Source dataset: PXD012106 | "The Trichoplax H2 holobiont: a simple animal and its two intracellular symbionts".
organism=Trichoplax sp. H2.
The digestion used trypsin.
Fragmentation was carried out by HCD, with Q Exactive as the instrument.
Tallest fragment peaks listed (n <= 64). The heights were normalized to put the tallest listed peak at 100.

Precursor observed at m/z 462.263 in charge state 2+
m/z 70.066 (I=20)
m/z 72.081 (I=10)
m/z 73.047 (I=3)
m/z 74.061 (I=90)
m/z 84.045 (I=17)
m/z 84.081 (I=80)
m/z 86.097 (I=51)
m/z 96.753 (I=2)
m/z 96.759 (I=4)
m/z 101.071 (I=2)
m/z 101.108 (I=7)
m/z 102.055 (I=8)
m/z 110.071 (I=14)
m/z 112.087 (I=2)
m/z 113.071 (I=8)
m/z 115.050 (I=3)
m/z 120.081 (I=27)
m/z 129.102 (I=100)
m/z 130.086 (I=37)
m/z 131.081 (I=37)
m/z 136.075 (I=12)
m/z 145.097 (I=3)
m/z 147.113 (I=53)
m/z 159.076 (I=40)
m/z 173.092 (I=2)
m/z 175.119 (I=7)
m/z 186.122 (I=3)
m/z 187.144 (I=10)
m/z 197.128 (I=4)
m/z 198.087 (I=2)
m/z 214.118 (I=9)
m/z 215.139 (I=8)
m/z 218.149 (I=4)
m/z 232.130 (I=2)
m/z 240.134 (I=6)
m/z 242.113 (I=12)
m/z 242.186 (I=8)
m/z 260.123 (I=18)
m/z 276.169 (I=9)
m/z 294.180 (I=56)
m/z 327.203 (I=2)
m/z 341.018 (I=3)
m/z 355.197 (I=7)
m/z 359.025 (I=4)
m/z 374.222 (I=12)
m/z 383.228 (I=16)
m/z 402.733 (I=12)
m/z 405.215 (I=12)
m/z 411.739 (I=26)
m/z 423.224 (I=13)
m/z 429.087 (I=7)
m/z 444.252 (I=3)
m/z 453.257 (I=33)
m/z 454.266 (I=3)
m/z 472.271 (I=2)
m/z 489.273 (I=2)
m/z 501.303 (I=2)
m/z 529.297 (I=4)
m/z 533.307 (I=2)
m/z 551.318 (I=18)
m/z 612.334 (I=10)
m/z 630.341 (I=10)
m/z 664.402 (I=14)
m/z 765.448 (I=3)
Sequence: TGTLKEFK
Probability correct: 99%
Calculated mass: 922.5124 Da
Share of listed intensity explained: 85%
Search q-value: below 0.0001
Protein: glycine hydroxymethyltransferase (TRIADDRAFT_53932, B3RMF1)
Residues: 491-498
Precursor neutral mass: 922.511 Da
Ions assigned:
m/z 70.066 (I=20) <?>
m/z 72.081 (I=10) <?>
m/z 73.047 (I=3) <?>
m/z 74.061 (I=90) <a_1>
m/z 84.045 (I=17) <imm(E-H2O)>
m/z 84.081 (I=80) <imm(K-NH3)>
m/z 86.097 (I=51) <imm(L/I)>
m/z 96.753 (I=2) <?>
m/z 96.759 (I=4) <?>
m/z 101.071 (I=2) <?>
m/z 101.108 (I=7) <imm(K)>
m/z 102.055 (I=8) <imm(E)>
m/z 110.071 (I=14) <?>
m/z 112.087 (I=2) <?>
m/z 113.071 (I=8) <?>
m/z 115.050 (I=3) <?>
m/z 120.081 (I=27) <imm(F)>
m/z 129.102 (I=100) <y_1-H2O>
m/z 130.086 (I=37) <y_1-NH3>
m/z 131.081 (I=37) <a_2>
m/z 136.075 (I=12) <?>
m/z 145.097 (I=3) <?>
m/z 147.113 (I=53) <y_1>
m/z 159.076 (I=40) <b_2>
m/z 173.092 (I=2) <?>
m/z 175.119 (I=7) <?>
m/z 186.122 (I=3) <?>
m/z 187.144 (I=10) <int TL-CO>
m/z 197.128 (I=4) <int TL-H2O>
m/z 198.087 (I=2) <?>
m/z 214.118 (I=9) <?>
m/z 215.139 (I=8) <int TL>
m/z 218.149 (I=4) <?>
m/z 232.130 (I=2) <a_3>
m/z 240.134 (I=6) <?>
m/z 242.113 (I=12) <b_3-H2O>
m/z 242.186 (I=8) <int LK>
m/z 260.123 (I=18) <b_3>
m/z 276.169 (I=9) <y_2-H2O>
m/z 294.180 (I=56) <y_2>
m/z 327.203 (I=2) <?>
m/z 341.018 (I=3) <?>
m/z 355.197 (I=7) <b_4-H2O>
m/z 359.025 (I=4) <?>
m/z 374.222 (I=12) <y_6-H2O++>
m/z 383.228 (I=16) <y_6++>
m/z 402.733 (I=12) <y_7-H2O++>
m/z 405.215 (I=12) <y_3-H2O>
m/z 411.739 (I=26) <y_7++>
m/z 423.224 (I=13) <y_3>
m/z 429.087 (I=7) <?>
m/z 444.252 (I=3) <?>
m/z 453.257 (I=33) <precursor-H2O++>
m/z 454.266 (I=3) <?>
m/z 472.271 (I=2) <?>
m/z 489.273 (I=2) <?>
m/z 501.303 (I=2) <b_5>
m/z 529.297 (I=4) <?>
m/z 533.307 (I=2) <y_4-H2O>
m/z 551.318 (I=18) <y_4>
m/z 612.334 (I=10) <b_6-H2O>
m/z 630.341 (I=10) <b_6>
m/z 664.402 (I=14) <y_5>
m/z 765.448 (I=3) <y_6>